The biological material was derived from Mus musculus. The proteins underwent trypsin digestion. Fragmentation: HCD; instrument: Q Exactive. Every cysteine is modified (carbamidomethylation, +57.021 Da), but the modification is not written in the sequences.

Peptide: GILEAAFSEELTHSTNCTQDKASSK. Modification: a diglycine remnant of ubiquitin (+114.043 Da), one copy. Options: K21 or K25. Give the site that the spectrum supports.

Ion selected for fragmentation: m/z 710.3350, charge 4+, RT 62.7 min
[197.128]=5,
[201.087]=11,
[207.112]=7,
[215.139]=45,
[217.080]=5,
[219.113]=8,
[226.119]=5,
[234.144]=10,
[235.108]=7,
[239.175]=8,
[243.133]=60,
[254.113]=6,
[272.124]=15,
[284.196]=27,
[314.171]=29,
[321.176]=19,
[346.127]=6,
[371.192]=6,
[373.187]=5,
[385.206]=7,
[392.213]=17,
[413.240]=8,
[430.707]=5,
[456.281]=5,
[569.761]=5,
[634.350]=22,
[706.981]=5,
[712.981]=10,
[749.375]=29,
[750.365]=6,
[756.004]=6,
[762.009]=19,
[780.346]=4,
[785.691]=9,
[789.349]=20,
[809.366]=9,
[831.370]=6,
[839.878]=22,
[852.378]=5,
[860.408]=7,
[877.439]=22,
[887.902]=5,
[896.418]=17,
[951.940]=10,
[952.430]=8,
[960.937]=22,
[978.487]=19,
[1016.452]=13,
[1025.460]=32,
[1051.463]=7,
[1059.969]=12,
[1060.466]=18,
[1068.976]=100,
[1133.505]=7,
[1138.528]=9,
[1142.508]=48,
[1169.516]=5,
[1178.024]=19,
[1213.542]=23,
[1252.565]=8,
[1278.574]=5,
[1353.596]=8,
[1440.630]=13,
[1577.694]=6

The site that agrees with y2 at 234.144, y3 at 321.176 and y4 at 392.213 is K21 and not K25. Localized to K21: GILEAAFSEELTHSTNCTQDK[+114.0429]ASSK.

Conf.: 0.99
Assignments:
197.128: int(LT-H2O)
201.087: int(EA)
207.112: int(FS-CO)
215.139: int(LT)
217.080: int(SE)
219.113: int(AF)
234.144: y2
235.108: int(FS)
243.133: int(LE)
254.113: int(EAA-H2O)
272.124: int(EAA)
284.196: b3
314.171: int(LEA)
321.176: y3
385.206: int(LEAA)
392.213: y4
413.240: b4
430.707: y7-NH3++
569.761: y9++
634.350: y5
712.981: y18+++
749.375: y6
762.009: y19+++
780.346: y13-H2O++
785.691: y20+++
789.349: y13++
809.366: y21+++
831.370: y14-NH3++
839.878: y14++
852.378: y22+++
860.408: y7-NH3
877.439: y7
887.902: y15-NH3++
896.418: y15++
951.940: y16-H2O++
952.430: y16-NH3++
960.937: y16++
978.487: y8
1016.452: y17-H2O++
1025.460: y17++
1059.969: y18-H2O++
1060.466: y18-NH3++
1068.976: y18++
1133.505: y19-H2O++
1138.528: y9
1142.508: y19++
1169.516: y20-NH3++
1178.024: y20++
1213.542: y21++
1252.565: y10
1353.596: y11
1440.630: y12
1577.694: y13